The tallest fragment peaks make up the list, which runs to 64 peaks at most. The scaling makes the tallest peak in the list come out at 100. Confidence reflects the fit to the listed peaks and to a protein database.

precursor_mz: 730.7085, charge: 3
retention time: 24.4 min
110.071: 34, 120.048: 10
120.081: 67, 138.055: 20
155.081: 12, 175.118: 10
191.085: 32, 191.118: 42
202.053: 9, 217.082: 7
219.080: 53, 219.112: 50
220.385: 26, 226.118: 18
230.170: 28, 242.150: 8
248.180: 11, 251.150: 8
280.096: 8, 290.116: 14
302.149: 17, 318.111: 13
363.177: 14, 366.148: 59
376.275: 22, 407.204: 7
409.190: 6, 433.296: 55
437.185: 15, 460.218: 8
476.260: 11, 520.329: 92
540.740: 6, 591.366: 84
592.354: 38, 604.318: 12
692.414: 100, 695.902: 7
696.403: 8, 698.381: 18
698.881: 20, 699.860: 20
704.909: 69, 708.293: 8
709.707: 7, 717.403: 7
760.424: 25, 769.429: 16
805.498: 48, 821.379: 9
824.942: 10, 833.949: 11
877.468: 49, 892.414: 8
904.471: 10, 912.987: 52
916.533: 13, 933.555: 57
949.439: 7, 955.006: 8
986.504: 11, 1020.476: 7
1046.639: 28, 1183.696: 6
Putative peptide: FAM[Oxidation]ASEEPQHIQLTASGK[TMT6plex] (99%)
Mods: oxidation on M3 and a TMT 6/10/11-plex tag on K18; Elemental formula: C92[13C]4H153N24[15N]O31S; Theoretical neutral mass: 2189.0990 Da; Error: +2.1 ppm; Backbone bonds with an ion: 15 of 17; Species: Oceanidesulfovibrio marinus; Stretches of unproven order: F1-A2, P8-Q9
Fragment annotation:
Imm-H	110.071
Imm-F	120.081
int(AM[Oxidation]-CO)	191.085
a2	191.118
int(SE)	217.082
int(AM[Oxidation])	219.080
b2	219.112
int(PQ)	226.118
tag ion	230.170
int(IQ)	242.150
int(HI)	251.150
int(AM[Oxidation]A)	290.116
b3-CH4SO	302.149
int(PQH)	363.177
b3	366.148
y1	376.275
a4	409.190
y2	433.296
b4	437.185
b5-CH4SO	460.218
int(PQHI)	476.260
y3	520.329
y4	591.366
y9++	592.354
int(PQHIQ)	604.318
y5	692.414
y11-H2O++	695.902
y11-H2O++ 13C	696.403
y11++	704.909
int(PQHIQL)	717.403
y12-H2O++	760.424
y12++	769.429
y6	805.498
y13-H2O++	824.942
y13++	833.949
y14++	877.468
y15-NH3++	904.471
y15++	912.987
y7-NH3	916.533
y7	933.555
y16++	986.504
y8	1046.639
y9	1183.696

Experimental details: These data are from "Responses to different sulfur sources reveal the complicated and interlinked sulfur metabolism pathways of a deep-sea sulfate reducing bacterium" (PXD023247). The sample material stems from Oceanidesulfovibrio marinus. The sample: run type: fraction series; strain: CS1; material: cells. Proteins were digested with trypsin. Instrument: Q Exactive Plus, HCD.